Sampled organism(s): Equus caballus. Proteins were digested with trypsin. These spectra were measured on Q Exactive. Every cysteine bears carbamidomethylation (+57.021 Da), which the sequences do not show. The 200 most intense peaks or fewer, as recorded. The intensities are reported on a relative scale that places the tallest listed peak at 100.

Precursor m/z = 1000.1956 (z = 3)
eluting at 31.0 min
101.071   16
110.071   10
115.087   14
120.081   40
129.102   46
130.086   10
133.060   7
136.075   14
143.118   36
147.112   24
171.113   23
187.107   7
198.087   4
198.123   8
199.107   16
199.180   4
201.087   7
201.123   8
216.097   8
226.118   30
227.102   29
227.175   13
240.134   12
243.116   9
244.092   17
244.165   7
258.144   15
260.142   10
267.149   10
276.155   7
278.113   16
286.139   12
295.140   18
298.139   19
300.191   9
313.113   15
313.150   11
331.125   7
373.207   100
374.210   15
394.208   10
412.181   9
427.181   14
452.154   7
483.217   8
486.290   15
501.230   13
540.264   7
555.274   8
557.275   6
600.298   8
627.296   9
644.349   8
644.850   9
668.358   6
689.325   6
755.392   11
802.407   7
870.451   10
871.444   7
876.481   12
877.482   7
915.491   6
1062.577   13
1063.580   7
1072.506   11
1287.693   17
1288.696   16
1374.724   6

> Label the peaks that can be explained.
y3 at 373.207, y1-H2O at 129.102, a2 at 143.118, y1 at 147.112, b2 at 171.113, internal-PEA at 298.139, internal-SPQ-H2O at 295.140, y11 at 1287.693, imm. Q at 101.071, y11+i at 1288.696, y3+i at 374.210, a3 at 258.144, y4 at 486.290, internal-DQS-H2O at 313.113, internal-PEAE at 427.181, imm. Y at 136.075, b5 at 501.230, y9 at 1062.577, b3 at 286.139, y7 at 876.481, internal-SPQ at 313.150, y1-NH3 at 130.086, y5^2 at 300.191, y11^2+i at 644.850, internal-PEAELS at 627.296, y11^2 at 644.349, b6 at 600.298, b5-H2O at 483.217, internal-DQS at 331.125, y9+i at 1063.580, internal-PEAEL at 540.264, y3^2 at 187.107, y7+i at 877.482, y2 at 276.155, internal-PQSVYN at 689.325, y12 at 1374.724

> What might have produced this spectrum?
- AVDQSVLLMKPEAELSPQSVYNLLPEK - 0.99

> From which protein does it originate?
Pregnancy zone protein (LOC100061763, F6REX3), residues 597 to 623.

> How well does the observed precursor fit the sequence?
The mass error is -2.8 ppm, as the calculated m/z is 1000.1984.